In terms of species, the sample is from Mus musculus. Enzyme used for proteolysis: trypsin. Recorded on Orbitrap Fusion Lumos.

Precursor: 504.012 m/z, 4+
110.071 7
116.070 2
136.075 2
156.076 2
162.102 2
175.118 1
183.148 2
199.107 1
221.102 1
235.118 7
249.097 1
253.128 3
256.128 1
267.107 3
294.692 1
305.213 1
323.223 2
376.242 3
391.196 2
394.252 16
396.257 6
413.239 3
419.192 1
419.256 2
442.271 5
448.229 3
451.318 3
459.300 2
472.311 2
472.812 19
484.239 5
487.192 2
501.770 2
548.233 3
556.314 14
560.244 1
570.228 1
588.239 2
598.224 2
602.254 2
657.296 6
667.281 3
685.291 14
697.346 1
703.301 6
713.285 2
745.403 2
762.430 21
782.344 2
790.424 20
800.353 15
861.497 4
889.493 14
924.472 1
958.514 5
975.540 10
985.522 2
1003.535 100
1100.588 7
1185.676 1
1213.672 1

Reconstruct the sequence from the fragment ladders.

The uncharged mass of the precursor at m/z 504.012 (4+) is 2012.019 Da.

y series read C-terminus first; origin at water plus a proton (19.018):
y1 116.070: +97.052 = P
y2 253.128: +137.058 = H
y 602.254: +349.126 = possibly W + Y (order not shown)
y 703.301: +101.047 = T
y 800.353: +97.052 = P
Subtract the last y ion from the whole peptide (MH+): 1212.67 = a gap (residues unknown)

In the b series, reading runs from the N-terminus and begins at a proton (1.007):
b1 442.271: +441.264 = H with the terminal +304.21
b2 556.314: +114.043 = N
b4 790.424: +234.110 = possibly A + Y, or F + S, or H + P (order not shown)
b5 889.493: +99.069 = V
b6 1003.535: +114.042 = N
b7 1100.588: +97.053 = P
b8 1213.672: +113.084 = L/I

That gives (tmtpro)-HN<gap 234.110>VNPLPT<gap 349.126>HP; these steps do not settle the rest. Mass does not tell L from I, so L stands for either.

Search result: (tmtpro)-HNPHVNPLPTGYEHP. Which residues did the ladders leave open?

Gap 234.110 -> PH (234.112)
Gap 349.126 -> GYE (349.127)
Its calculated mass is 2012.019 Da, and the precursor gives 2012.019.

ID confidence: secure, 99%
Labelled peaks:
110.071  Imm-H
116.070  y1
136.075  Imm-Y
199.107  int. PT
235.118  y2-H2O
249.097  int. EH-H2O
253.128  y2
256.128  int. PTG
267.107  int. EH
305.213  tag ion
419.192  int. PTGY
442.271  b1
448.229  int. NPHV
487.192  int. GYEH
548.233  int. PTGYE
556.314  b2
602.254  y5
685.291  y6-H2O
703.301  y6
762.430  a4
782.344  y7-H2O
790.424  b4
800.353  y7
861.497  a5
889.493  b5
975.540  a6
985.522  b6-H2O
1003.535  b6
1100.588  b7
1185.676  a8
1213.672  b8